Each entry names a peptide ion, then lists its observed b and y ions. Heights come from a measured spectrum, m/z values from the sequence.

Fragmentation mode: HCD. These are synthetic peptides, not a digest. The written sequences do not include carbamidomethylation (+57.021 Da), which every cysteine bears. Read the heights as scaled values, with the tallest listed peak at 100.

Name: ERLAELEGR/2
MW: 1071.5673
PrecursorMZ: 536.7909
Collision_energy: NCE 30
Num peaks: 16
175.119 19 y1
232.140 73 y2
286.151 10 b2
361.183 6 y3
399.235 1 b3
421.224 1 b7++
470.272 4 b4
472.270 100 y8++
474.267 25 y4
599.315 23 b5
603.310 10 y5
674.347 21 y6
712.399 16 b6
787.431 34 y7
841.441 58 b7
898.463 11 b8

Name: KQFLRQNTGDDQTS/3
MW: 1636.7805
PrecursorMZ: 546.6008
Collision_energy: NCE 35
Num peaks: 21
106.050 70 y1
207.098 57 y2
257.161 9 b2
335.156 1 y3
337.211 2 b5++
401.240 2 b6++
404.229 4 b3
458.262 7 b7++
508.785 12 b8++
517.313 2 b4
537.296 20 b9++
594.810 38 b10++
652.323 100 b11++
716.352 48 b12++
766.876 5 b13++
801.473 2 b6
915.516 2 b7
1016.564 1 b8
1073.585 3 b9
1188.612 1 b10
1303.639 1 b11

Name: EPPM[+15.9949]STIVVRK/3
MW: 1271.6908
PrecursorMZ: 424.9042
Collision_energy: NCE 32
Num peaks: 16
147.113 31 y1
227.103 32 b2
251.179 16 y4++
303.214 12 y2
307.721 6 y5++
358.245 3 y6++
401.761 9 y7++
402.282 60 y3
475.279 16 y8++
501.351 98 y4
523.805 100 y9++
572.331 4 y10++
614.435 30 y5
715.482 16 y6
802.515 55 y7
949.550 8 y8

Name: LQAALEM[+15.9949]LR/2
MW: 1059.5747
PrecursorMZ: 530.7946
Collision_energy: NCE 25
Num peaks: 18
175.119 2 y1
242.150 54 b2
288.203 2 y2
313.187 16 b3
374.705 1 y6++
384.224 6 b4
410.223 1 y7++
435.238 4 y3
474.253 8 y8++
497.308 2 b5
564.281 14 y4
626.351 1 b6
677.365 17 y5
748.402 26 y6
773.386 1 b7
819.439 100 y7
886.470 1 b8
947.498 2 y8

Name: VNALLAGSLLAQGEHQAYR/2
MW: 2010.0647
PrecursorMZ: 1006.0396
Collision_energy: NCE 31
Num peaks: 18
175.119 13 y1
214.119 31 b2
285.156 100 b3
338.182 9 y2
398.240 38 b4
409.219 13 y3
511.324 17 b5
674.337 15 y5
750.881 10 y14++
860.401 29 y7
988.460 39 y8
1059.497 68 y9
1172.581 46 y10
1285.665 22 y11
1372.697 24 y12
1429.718 86 y13
1500.755 71 y14
1613.839 34 y15

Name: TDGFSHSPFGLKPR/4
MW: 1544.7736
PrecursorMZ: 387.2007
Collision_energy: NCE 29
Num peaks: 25
175.119 35 y1
200.637 3 y3++
217.082 18 b2
257.179 7 y4++
272.169 64 y7+++
272.172 64 y2
285.690 17 y5++
346.866 31 y9+++
359.224 6 y6++
375.877 50 y10+++
400.267 42 y3
407.750 31 y7++
424.900 19 y11+++
443.907 100 y12+++
451.266 64 y8++
482.249 84 y13+++
513.351 17 y4
519.796 31 y9++
563.312 55 y10++
570.372 76 y5
636.846 7 y11++
665.357 5 y12++
717.441 24 y6
814.493 50 y7
901.525 27 y8

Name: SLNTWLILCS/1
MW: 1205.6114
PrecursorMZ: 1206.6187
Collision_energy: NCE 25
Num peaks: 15
201.123 1 b2
266.081 13 y2
315.166 4 b3
379.165 10 y3
416.214 19 b4
492.249 8 y4
602.293 39 b5
605.333 19 y5
715.377 100 b6
791.412 9 y6
828.461 97 b7
892.460 2 y7
941.545 49 b8
1006.503 1 y8
1101.576 20 b9

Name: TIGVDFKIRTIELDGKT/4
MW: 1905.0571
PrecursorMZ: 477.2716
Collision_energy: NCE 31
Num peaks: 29
120.066 26 y1
215.139 33 b2
248.160 5 y2
272.160 4 b3
305.182 21 y3
371.229 3 b4
420.209 7 y4
474.277 20 y12+++
486.256 3 b5
512.619 14 y13+++
515.806 4 b9++
516.788 4 y9++
533.293 8 y5
545.642 6 y14+++
564.649 100 y15+++
566.330 4 b10++
573.330 18 y10++
596.340 4 b16+++
602.344 15 y16+++
622.872 4 b11++
637.377 19 y11++
662.336 4 y6
687.393 2 b12++
710.912 15 y12++
768.425 37 y13++
817.959 2 y14++
846.470 9 y15++
874.503 3 b8
1030.604 1 b9